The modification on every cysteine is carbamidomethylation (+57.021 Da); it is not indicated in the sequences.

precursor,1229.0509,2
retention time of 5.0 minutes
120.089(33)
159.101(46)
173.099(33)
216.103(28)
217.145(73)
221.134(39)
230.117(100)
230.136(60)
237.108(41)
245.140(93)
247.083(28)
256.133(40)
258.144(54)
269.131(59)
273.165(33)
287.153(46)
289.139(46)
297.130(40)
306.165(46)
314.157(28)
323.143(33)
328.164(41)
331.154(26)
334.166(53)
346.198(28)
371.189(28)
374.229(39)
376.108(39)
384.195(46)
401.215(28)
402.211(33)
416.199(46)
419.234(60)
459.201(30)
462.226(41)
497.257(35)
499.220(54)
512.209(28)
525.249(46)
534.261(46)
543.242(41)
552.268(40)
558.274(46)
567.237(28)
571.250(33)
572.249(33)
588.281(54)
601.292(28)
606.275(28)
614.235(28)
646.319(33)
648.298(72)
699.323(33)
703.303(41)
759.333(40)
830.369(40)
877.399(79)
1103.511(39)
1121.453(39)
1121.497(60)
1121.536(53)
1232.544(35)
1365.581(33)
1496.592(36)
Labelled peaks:
ion	m/z
y4	419.23
y5 +D	534.26
y6 +N	648.30
y8 +TQ	877.40
y10 +PF	1121.54
y12 +DE	1365.58
y13 +M	1496.59
b4	402.21
b5 +W	588.28
y2-NH3	258.14
y4-H2O	401.22
y7-NH3	759.33
y10-H2O	1103.51
y10-H2O++	552.27
y11-H2O	1232.54
b3-H2O	256.13
b4-H2O	384.20
b5-NH3	571.25
internal TQW	416.20
internal PFTQND	703.30
First choice: ATTQWFILMDEPFTQNDGSQK
Match confidence: 0.90
Modified residues: none; Precursor mass error: -18.1 ppm; Matched intensity: 33%; Bonds covered: 9 of 20; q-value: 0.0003; From protein: Isoleucine--tRNA ligase (ileS, A0A1A9HE30); Position in protein: 412-432; Organism: Helicobacter pylori; Measured neutral mass: 2456.087 Da; Residues whose order the peaks leave open: A1-Q4, F6-L8, D10-E11, P12-F13, T14-Q15, G18-K21

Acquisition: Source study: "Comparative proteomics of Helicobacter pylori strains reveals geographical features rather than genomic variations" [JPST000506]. Conditions of this sample: organism: Helicobacter pylori. The proteins had been digested by trypsin.